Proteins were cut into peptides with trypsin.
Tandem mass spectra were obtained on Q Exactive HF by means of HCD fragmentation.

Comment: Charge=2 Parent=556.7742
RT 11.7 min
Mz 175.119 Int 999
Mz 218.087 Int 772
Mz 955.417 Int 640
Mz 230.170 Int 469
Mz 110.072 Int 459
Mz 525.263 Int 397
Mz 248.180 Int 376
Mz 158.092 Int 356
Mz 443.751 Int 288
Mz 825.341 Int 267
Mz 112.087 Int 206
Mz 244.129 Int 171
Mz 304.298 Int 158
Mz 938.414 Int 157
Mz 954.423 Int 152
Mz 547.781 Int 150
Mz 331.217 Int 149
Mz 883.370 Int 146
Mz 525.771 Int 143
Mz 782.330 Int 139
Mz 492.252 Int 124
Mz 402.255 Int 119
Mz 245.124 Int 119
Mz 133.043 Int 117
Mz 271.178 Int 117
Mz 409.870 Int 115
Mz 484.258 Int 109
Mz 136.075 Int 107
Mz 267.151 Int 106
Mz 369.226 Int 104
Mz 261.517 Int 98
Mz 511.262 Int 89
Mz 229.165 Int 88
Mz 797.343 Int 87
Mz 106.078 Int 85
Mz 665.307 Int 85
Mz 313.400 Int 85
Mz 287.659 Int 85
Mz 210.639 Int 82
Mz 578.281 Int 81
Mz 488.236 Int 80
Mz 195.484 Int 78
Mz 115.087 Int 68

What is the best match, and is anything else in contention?
[TMT6plex]-TSC[Carbamidomethyl]SC[Carbamidomethyl]LR
P(correct): 95%

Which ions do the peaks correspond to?
imm. R-NH3	112.09
imm. C(cam)	133.04
y1-NH3	158.09
y1	175.12
tag ion	230.17
y2-NH3	271.18
b1	331.22
b3	578.28
b4	665.31
y6	782.33
a5	797.34
b5	825.34
b6	938.41